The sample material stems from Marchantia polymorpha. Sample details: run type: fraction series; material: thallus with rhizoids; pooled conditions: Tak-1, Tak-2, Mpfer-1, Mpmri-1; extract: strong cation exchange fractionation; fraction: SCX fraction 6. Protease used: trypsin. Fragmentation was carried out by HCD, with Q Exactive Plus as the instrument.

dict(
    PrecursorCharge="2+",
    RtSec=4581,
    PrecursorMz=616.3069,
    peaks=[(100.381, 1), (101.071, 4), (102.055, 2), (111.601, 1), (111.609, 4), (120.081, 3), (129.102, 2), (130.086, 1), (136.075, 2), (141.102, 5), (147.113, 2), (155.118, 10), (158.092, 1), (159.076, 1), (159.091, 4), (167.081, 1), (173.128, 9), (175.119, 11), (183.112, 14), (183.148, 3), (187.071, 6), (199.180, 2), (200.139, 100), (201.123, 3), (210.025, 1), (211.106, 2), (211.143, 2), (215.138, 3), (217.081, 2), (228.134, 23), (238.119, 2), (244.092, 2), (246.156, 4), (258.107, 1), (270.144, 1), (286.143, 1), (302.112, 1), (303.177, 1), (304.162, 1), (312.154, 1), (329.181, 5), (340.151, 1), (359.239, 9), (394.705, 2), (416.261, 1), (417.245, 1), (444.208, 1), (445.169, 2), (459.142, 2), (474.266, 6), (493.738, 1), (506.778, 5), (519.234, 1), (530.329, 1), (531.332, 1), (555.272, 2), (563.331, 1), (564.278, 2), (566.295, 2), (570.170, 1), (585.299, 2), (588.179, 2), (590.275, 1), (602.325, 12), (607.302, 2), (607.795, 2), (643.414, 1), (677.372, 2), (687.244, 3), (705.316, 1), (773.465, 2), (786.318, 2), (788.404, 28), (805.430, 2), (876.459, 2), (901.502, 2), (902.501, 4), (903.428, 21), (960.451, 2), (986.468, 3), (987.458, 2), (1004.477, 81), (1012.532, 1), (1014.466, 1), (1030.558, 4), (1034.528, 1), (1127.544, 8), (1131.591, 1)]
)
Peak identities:
mz,ion
175.119,y1
246.156,y2
359.239,y3
474.266,y4
602.325,y5
788.404,y6
394.705,y6++
903.428,y7
1004.477,y8
228.134,b2
329.181,b3
444.208,b4
158.092,y1-NH3
585.299,y5-NH3
987.458,y8-NH3
493.738,y8-H2O++
211.106,b2-NH3
312.154,b3-NH3
200.139,a2
607.302,precursor-H2O++
607.795,precursor-NH3++
215.138,int IT
217.081,int TD
244.092,int QD
302.112,int DW
101.071,immonium Q
159.091,immonium W
Hits:
1) NITDWQDLAR | secure
PTMs: none
Molecular formula: C53H82N16O18
Precursor mass error: -0.0 ppm
Backbone bonds with an ion: 8 of 9
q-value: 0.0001
Source protein: Sulfate ABC transporter substrate-binding protein (Mp_4g19280, A0AAF6BBJ3)
Position in protein: 258-267
Taxon: Marchantia polymorpha
Observed mass: 1230.599 Da
Order not fixed by the main ion series: N1-I2